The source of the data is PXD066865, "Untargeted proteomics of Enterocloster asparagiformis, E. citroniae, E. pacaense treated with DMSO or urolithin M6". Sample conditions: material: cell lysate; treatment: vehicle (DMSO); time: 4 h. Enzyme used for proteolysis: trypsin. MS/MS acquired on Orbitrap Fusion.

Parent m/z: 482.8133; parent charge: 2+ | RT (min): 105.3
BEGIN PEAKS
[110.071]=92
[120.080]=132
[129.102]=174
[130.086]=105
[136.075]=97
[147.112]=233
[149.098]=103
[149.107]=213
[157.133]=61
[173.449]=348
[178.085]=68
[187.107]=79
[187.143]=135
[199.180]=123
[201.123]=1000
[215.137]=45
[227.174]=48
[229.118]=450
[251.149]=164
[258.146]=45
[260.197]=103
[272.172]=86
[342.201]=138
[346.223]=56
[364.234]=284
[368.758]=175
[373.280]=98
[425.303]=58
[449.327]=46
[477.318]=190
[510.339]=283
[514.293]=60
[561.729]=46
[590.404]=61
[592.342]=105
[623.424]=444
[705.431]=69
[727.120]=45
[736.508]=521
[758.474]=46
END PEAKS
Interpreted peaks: y1 at 147.112 | y2 at 260.197 | y3 at 373.280 | y4 at 510.339 | y5 at 623.424 | y6 at 736.508 | y6++ at 368.758 | y7++ at 425.303 | b2 at 229.118 | b3 at 342.201 | b5 at 592.342 | b6 at 705.431 | y1-H2O at 129.102 | y1-NH3 at 130.086 | a2 at 201.123 | int LL-CO at 199.180 | int LL at 227.174 | int LH at 251.149 | int LLH at 364.234 | int LLLH at 477.318 | imm(H) at 110.071
Assignment: DLLLHILK (secure)
PTMs: none
Cleavages seen: 7 of 7
Organism: [Clostridium] asparagiforme
Observed mass: 963.612 Da
Order taken from the database: none